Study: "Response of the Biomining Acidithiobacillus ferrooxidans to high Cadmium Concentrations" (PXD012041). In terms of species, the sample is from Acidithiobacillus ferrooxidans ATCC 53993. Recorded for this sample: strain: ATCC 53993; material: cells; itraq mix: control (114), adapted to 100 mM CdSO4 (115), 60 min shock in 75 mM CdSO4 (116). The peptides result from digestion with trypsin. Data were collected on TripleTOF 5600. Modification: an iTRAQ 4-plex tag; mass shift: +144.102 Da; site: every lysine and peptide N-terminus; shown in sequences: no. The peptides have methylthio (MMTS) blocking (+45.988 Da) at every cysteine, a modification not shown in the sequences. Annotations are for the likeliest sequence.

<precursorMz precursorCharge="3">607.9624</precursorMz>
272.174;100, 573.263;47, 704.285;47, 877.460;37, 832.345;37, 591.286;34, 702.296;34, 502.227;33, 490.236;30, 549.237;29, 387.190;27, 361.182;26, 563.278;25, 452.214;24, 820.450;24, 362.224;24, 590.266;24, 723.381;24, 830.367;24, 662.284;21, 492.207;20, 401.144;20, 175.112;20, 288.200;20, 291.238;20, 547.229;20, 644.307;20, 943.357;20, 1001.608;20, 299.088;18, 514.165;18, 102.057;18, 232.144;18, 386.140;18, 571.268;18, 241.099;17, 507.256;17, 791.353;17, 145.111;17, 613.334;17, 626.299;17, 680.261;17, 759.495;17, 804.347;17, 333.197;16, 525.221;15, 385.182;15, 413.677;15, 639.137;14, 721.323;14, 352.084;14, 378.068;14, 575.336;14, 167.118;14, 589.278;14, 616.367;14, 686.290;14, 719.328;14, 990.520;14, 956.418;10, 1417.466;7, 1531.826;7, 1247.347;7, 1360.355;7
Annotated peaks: y2+ +PR at 272.174, y7+ at 723.381, y9+ +GP at 877.460, y10+ +L at 990.520, b5+ at 589.278, b6+ +D at 704.285, b7+ +Q at 832.345, b5-H2O+ at 571.268, b6-H2O+ at 686.290, PPAAD internal at 452.214, cleaved tag at 145.111
Ranked matches:
1. GGQDSDQLGPPPAADPR (prob. 0.90)
Molecular formula: C73[13C]3H120N23[15N]O28
Matched intensity: 25%
Bonds covered: 6 of 16
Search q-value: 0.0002
From protein: YbhB/YbcL family Raf kinase inhibitor-like protein (DN052_12595, A0A2W1KCW1)
Residues: 139-155
Organism: Acidithiobacillus ferrooxidans
Neutral mass: 1820.865 Da
Residues the ladder does not order: G1-S5, G9-P10, P11-D15, P16-R17